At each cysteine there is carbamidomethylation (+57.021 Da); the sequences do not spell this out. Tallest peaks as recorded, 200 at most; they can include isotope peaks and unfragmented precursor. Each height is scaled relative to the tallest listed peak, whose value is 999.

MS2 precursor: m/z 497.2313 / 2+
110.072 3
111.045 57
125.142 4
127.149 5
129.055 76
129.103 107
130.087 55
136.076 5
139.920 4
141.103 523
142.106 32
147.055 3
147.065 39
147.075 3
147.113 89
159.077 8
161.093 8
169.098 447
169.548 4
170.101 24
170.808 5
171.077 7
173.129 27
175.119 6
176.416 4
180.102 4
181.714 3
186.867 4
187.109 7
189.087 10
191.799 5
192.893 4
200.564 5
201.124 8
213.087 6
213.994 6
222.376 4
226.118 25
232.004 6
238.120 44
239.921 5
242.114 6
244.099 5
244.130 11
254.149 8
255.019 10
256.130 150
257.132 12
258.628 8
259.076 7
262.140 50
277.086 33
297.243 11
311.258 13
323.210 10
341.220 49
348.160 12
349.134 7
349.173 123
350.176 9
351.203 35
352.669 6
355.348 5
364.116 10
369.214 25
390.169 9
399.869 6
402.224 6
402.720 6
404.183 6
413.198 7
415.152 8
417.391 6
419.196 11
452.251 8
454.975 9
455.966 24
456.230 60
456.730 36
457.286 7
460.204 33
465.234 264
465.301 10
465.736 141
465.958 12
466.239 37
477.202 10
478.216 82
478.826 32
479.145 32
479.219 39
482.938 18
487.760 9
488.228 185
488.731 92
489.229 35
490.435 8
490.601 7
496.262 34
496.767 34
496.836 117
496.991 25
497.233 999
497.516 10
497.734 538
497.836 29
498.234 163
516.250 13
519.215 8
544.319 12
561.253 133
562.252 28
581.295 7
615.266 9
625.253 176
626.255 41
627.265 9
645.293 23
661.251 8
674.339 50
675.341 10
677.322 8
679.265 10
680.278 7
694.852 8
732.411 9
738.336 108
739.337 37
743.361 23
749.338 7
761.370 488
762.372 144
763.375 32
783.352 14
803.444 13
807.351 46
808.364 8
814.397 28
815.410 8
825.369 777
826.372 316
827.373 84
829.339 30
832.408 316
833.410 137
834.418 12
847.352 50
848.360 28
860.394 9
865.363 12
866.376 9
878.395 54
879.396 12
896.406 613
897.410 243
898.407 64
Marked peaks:
y1 +K 147.113
y2 +D 262.140
y3 +S 349.173
y4 +E 478.216
y5 +M(ox) 625.253
y6 +I 738.336
y7 +S 825.369
y8 +A 896.406
b2 +PA 169.098
b3 +S 256.130
b4 +I 369.214
b5 +M(ox) 516.250
b6 +E 645.293
b8 +SD 847.352
y1-H2O 129.103
y1-NH3 130.087
y2-H2O 244.130
y4-H2O 460.204
y5-CH4SO 561.253
y6-CH4SO 674.339
y7-CH4SO 761.370
y7-H2O 807.351
y7-H2O++ 404.183
y8-CH4SO 832.408
y8-H2O 878.395
b3-H2O 238.120
b4-H2O 351.203
b5-CH4SO 452.251
b6-CH4SO 581.295
b8-CH4SO 783.352
b8-H2O 829.339
a2 141.103
a4 341.220
p-CH4SO++ 465.234
p-H2O++ 488.228
p++ 497.233
int(AS) 159.077
int(SI-CO) 173.129
int(SI) 201.124
int(M(ox)E-H2O) 259.076
int(M(ox)E) 277.086
int(SIM(ox)) 348.160
int(M(ox)ES) 364.116
int(IM(ox)E) 390.169
int(ASIM(ox)) 419.196
int(SIM(ox)E) 477.202
int(M(ox)ESD) 479.145
a2 isotope 142.106
b2 isotope 170.101
b3 isotope 257.132
y3 isotope 350.176
p-CH4SO++ isotope 465.736
p-CH4SO++ 2nd isotope 466.239
y4 isotope 479.219
p-H2O++ isotope 488.731
p-H2O++ 2nd isotope 489.229
p++ isotope 497.734
p++ 2nd isotope 498.234
y5-CH4SO isotope 562.252
y5 isotope 626.255
y6-CH4SO isotope 675.341
y6 isotope 739.337
y7-CH4SO isotope 762.372
y7-CH4SO 2nd isotope 763.375
y7 isotope 826.372
y7 2nd isotope 827.373
y8-CH4SO isotope 833.410
y8-CH4SO 2nd isotope 834.418
b8 isotope 848.360
y8-H2O isotope 879.396
y8 isotope 897.410
y8 2nd isotope 898.407
Peptide: PASIM(ox)ESDK (99%)
Formula: C40H68N10O17S
Calculated mass: 992.4485 Da
Precursor error: -0.4 ppm
Matched intensity: 88%
Protein match: Parathyroid hormone/parathyroid hormone-related peptide receptor (PTH1R, Q03431)
Order taken from the database: none

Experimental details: Organism(s): Homo sapiens. Enzyme used for proteolysis: trypsin. Fragmentation | HCD.